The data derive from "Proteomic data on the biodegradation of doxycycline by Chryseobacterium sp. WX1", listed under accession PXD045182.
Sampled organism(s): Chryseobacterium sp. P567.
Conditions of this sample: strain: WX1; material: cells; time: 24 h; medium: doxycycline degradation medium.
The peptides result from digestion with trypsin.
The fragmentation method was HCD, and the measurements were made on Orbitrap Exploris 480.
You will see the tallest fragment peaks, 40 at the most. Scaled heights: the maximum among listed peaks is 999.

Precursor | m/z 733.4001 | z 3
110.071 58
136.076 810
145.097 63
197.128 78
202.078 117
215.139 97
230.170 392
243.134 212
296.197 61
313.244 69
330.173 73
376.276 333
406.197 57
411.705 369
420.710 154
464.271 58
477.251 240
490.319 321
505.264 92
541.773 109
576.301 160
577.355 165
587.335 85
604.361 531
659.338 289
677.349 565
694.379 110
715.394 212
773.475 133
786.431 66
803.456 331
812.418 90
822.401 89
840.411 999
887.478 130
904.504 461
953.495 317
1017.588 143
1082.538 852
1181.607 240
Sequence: [TMT6plex]-SGMATYLEVITAQNNK[TMT6plex]
ID confidence: confident
Other contenders: nothing close
PTMs: a TMT 6/10/11-plex tag on the N-terminus and a TMT 6/10/11-plex tag on K16 | Theoretical neutral mass: 2197.1818 Da | Mass error: -1.5 ppm | Cleavages seen: 12 of 15 | Order not fixed by the main ion series: S1-M3, A12-Q13
Explained peaks: 840.411 is b6; 1082.538 is b8; 136.076 is imm(Y); 677.349 is b5; 604.361 is y3; 904.504 is y6; 230.170 is intact tag; 376.276 is y1; 803.456 is y5; 490.319 is y2; 953.495 is b7; 659.338 is b5-H2O; 1181.607 is b9; 243.134 is internal LE; 715.394 is y4-NH3; 576.301 is b4; 1017.588 is y7; 887.478 is y6-NH3; 215.139 is internal IT; 505.264 is b3; 812.418 is a6; 822.401 is b6-H2O; 587.335 is y3-NH3; 197.128 is internal IT-H2O; 786.431 is y5-NH3; 406.197 is internal YLE